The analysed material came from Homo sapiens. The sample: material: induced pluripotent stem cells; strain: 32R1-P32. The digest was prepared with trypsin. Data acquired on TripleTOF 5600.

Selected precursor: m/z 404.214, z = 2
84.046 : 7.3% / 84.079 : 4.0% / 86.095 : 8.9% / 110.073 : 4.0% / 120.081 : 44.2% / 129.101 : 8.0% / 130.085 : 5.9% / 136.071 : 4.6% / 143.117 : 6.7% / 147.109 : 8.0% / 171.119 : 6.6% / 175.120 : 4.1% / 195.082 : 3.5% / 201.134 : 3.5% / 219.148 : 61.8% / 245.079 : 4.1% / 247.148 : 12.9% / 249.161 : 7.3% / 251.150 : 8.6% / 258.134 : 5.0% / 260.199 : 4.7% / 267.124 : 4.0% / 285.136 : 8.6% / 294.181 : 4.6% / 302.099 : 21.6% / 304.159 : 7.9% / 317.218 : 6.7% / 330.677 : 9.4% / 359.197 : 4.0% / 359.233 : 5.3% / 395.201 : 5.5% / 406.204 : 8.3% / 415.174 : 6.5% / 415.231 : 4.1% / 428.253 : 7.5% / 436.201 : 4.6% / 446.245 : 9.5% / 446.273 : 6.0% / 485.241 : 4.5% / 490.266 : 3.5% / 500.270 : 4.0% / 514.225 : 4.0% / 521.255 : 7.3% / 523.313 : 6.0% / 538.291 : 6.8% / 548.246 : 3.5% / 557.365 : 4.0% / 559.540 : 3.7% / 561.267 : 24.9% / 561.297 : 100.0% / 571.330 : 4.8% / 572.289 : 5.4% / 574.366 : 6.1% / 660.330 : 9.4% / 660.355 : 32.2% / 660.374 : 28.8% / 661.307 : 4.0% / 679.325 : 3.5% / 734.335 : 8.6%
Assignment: FVDEGIK
Reliability: low, 45%
Not ruled out: FVDEGLK - low, 45%
Fragment matches (top candidate): 86.095: Imm-L/I, 120.081: Imm-F, 129.101: y1-H2O, 130.085: y1-NH3, 219.148: a2, 245.079: int. DE, 247.148: b2, 260.199: y2, 302.099: int. DEG, 317.218: y3, 330.677: y6++, 428.253: y4-H2O, 561.297: y5, 660.355: y6, 661.307: b6